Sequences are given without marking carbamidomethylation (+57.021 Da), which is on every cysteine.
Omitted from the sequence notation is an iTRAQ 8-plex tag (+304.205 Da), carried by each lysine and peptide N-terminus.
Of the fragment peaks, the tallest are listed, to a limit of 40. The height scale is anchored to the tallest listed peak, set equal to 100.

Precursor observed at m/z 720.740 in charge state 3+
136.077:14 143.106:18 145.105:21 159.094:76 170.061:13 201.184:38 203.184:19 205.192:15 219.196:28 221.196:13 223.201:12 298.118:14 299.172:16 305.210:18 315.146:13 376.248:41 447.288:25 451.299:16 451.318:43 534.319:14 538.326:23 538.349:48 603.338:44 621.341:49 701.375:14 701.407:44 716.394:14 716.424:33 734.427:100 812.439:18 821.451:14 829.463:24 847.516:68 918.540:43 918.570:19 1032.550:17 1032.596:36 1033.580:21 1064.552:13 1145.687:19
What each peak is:
451.318  y1 +K
538.349  y2 +S
701.407  y3 +Y
829.463  y4 +Q
376.248  b1 +A
447.288  b2 +A
534.319  b3 +S
621.341  b4 +S
734.427  b5 +L
847.516  b6 +L
918.570  b7 +A
1032.596  b8 +N
1145.687  b9 +L
812.439  y4-NH3
603.338  b4-H2O
716.424  b5-H2O
299.172  internal LAN
315.146  internal WQ
136.077  Y immonium
159.094  W immonium
305.210  intact tag
Peptide call: AASSLLANLWQYSK 99%
Modified residues: only the fixed ones; Monoisotopic mass: 2159.2200 Da; Intensity explained: 67%; Backbone bonds with an ion: 13 of 13; Species: Felis catus; Residues whose order the peaks leave open: none

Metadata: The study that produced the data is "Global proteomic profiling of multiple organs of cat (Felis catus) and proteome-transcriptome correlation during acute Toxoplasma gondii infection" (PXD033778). Sample origin: Felis catus. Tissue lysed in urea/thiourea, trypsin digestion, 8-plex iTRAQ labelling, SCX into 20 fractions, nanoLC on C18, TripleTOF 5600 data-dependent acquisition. Conditions of this sample: time: 7 days post-infection. Digest: trypsin. Mass spectrometer: TripleTOF 5600.